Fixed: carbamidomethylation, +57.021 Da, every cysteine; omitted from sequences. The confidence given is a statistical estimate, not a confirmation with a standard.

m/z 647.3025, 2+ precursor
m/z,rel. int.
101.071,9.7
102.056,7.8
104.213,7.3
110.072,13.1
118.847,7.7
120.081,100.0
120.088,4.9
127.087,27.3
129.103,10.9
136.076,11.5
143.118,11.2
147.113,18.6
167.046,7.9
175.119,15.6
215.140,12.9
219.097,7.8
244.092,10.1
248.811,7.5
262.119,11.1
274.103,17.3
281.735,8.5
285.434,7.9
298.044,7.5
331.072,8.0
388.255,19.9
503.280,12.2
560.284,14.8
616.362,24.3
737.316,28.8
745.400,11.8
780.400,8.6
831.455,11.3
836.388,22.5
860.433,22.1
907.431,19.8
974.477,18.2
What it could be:
1. GDFNDEIDAGIK, confident, 99%
Precursor mass error: +1.5 ppm
Explained intensity: 47%
Backbone bonds with an ion: 7 of 11
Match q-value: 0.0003
Protein match: ATP synthase subunit alpha (atpA, Q9HT18)
Order not fixed by the main ion series: G1-F3, A9-I11
Fragment assignments: 102.056 imm. E | 120.081 imm. F | 129.103 y1-H2O | 147.113 y1 | 244.092 internal-DAG | 262.119 internal-FN | 388.255 y4 | 503.280 y5 | 616.362 y6 | 745.400 y7 | 860.433 y8 | 974.477 y9

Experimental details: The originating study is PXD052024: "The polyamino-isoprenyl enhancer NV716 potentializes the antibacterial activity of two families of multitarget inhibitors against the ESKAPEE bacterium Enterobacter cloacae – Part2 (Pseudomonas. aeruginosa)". Source organism: Pseudomonas aeruginosa BWHPSA046. Target proteins of the cyclophostin/cyclipostin analog inhibitor probe CyC32yne were captured from a total lysate of Pseudomonas aeruginosa PAO1 by click-chemistry activity-based protein profiling. Probe-treated lysate was compared with a DMSO control lysate by label-free proteomics. Sample conditions: strain: PAO1; material: total cell lysate; extract: streptavidin enrichment of desthiobiotin-clicked proteins. The protease used was trypsin. What were the spectra measured on? Q Exactive Plus. These are deconvoluted peaks, so an ion of higher charge, the precursor included, can appear at its 1+ m/z.